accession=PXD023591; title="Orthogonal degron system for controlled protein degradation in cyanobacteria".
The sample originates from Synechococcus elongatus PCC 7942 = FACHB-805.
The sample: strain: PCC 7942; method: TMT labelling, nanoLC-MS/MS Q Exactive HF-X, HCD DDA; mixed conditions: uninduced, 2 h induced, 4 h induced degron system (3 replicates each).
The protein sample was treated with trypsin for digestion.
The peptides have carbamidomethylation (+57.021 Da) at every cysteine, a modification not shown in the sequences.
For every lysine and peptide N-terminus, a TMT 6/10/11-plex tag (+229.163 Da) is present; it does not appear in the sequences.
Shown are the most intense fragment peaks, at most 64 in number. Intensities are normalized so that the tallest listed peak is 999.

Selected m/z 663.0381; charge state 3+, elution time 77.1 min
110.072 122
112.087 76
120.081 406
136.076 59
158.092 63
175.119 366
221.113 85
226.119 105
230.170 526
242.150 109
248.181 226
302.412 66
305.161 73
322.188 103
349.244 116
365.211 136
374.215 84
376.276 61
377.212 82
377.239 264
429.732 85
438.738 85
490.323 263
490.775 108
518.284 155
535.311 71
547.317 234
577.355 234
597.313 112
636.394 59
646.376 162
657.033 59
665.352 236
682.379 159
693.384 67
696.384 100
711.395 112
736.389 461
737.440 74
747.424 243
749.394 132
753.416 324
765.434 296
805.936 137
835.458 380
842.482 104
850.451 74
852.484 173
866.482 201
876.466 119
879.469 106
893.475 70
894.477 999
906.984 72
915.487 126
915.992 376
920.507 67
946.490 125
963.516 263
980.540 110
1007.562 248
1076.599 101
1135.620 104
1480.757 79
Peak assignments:
175.119 → y1 +R
322.188 → y2 +F
535.311 → y4 +GR
682.379 → y5 +F
753.416 → y6 +A
377.212 → y6^2+
852.484 → y7 +V
980.540 → y8 +Q
490.775 → y8^2+
547.317 → y9^2+ +L
749.394 → y13^2+
805.936 → y14^2+ +L
377.239 → b1 +F
490.323 → b2 +L
577.355 → b3 +S
765.434 → b5 +ST
894.477 → b6 +E
1007.562 → b7 +L
1135.620 → b8 +Q
158.092 → y1-17
305.161 → y2-17
518.284 → y4-17
665.352 → y5-17
736.389 → y6-17
835.458 → y7-17
963.516 → y8-17
1076.599 → y9-17
1480.757 → y13-17
646.376 → b4-18
747.424 → b5-18
876.466 → b6-18
349.244 → a1
737.440 → a5
866.482 → a6
657.033 → parent-18^3+
242.150 → internal LQ
112.087 → imm(R-17)
120.081 → imm(F)
230.170 → tag ion
First choice: FLSSTELQVAFGRFR
Certainty: high, 99%
Next best: none in contention
Mods: only the fixed ones
Monoisotopic mass: 1986.0890 Da
Matched intensity: 76%
Source protein: C-phycocyanin alpha subunit (cpcA1, P13530)
Protein positions: 19-33
Protein's organism: Synechococcus elongatus
Neutral mass: 1986.092 Da